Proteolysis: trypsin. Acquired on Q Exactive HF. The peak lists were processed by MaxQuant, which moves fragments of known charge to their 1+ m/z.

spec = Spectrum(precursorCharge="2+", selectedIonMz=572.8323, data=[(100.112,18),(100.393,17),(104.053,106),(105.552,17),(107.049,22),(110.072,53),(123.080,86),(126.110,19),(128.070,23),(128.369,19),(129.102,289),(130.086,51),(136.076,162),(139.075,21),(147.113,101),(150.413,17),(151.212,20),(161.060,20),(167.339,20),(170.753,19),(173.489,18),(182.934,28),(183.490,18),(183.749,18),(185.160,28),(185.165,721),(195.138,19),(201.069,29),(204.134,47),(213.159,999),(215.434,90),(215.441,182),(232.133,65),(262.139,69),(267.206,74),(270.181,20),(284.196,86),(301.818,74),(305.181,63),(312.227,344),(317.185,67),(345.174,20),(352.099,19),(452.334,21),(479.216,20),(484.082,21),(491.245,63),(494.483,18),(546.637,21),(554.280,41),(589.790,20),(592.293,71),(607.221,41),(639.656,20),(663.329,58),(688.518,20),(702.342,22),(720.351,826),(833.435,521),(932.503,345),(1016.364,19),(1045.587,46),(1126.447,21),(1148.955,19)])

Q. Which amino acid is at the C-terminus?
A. The residue is lysine (K).

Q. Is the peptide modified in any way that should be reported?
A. No, none to report.

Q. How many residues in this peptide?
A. 12 amino acid residues.

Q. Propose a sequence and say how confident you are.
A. VLVIGATGETGK [high]

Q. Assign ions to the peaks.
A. 213.159 -> b2; 720.351 -> y8; 185.165 -> a2; 833.435 -> y9; 932.503 -> y10; 312.227 -> b3; 129.102 -> y1-H2O; 147.113 -> y1; 592.293 -> y6; 305.181 -> y3; 491.245 -> y5; 663.329 -> y7; 130.086 -> y1-NH3; 204.134 -> y2; 1045.587 -> y11; 702.342 -> y8-H2O; 270.181 -> internal VIG

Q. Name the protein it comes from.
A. Ycf39 protein (ycf39, P74029), residues 3 to 14.

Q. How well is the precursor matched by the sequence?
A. Computed m/z 572.8322, giving +0.1 ppm error.

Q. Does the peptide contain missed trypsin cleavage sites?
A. There are none.

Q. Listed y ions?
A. y1, y2, y3, y5, y6, y7, y8, y9, y10 and y11.